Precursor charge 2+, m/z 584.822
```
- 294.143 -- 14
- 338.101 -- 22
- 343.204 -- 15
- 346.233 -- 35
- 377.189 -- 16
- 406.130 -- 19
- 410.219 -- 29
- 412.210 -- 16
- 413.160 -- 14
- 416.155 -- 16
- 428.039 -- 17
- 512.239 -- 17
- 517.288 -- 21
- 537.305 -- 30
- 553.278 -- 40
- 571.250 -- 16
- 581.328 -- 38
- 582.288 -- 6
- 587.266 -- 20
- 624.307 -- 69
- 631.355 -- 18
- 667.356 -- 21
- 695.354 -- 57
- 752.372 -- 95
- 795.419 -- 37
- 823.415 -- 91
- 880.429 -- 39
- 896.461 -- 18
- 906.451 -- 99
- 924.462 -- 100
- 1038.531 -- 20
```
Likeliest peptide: PRSPDAAGATIL
Reliability: 0.99
Modifications: none
Calculated mass: 1167.6248 Da
Share of listed intensity explained: 57%
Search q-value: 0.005
Observed mass: 1167.629 Da
Matched peaks: y3 at 346.233, b9++ at 412.210, b5 at 553.278, a7 at 667.356, b7 at 695.354, b8 at 752.372, a9 at 795.419, b9 at 823.415, a10 at 896.461, b10-H2O at 906.451, b10 at 924.462

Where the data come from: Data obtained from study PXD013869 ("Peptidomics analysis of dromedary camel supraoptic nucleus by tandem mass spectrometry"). The sample originates from Camelus dromedarius. Digestion protocol: none (no protease). Source instrument: impact HD.